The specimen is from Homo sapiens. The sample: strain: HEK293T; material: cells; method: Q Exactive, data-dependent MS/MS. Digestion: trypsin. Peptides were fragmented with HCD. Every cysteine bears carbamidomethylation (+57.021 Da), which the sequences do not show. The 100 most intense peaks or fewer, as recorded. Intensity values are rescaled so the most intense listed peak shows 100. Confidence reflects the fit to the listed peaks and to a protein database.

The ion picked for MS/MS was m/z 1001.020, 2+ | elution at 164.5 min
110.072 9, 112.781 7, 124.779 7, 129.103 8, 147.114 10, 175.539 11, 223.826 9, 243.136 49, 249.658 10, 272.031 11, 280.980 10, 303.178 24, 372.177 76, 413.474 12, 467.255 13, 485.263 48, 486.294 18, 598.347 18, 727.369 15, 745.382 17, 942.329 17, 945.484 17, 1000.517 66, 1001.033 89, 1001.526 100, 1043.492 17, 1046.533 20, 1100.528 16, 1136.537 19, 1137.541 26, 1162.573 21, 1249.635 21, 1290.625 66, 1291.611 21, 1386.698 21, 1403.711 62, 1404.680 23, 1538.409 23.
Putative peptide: LEELILEDTSLSPEERK - 90%
Calculated mass: 2000.0314 Da; Matched intensity: 50%; Cleavages seen: 8 of 16; From protein: N-alpha-acetyltransferase 25, NatB auxiliary subunit (NAA25, Q14CX7); Position in protein: 920-936; Species: Homo sapiens; Measured neutral mass: 2000.025 Da; Order not fixed by the main ion series: L1-E2, E7-D8, T9-L11, S12-R16
Fragment annotation:
mz,ion
129.10,y(1)-H2O
147.11,y(1)
243.14,b(2)
372.18,b(3)
467.26,b(4)-H2O
485.26,b(4)
598.35,b(5)
727.37,y(6)-H2O
745.38,y(6)
1001.03,p²⁺
1046.53,y(9)
1290.63,y(11)
1386.70,y(12)-NH3
1403.71,y(12)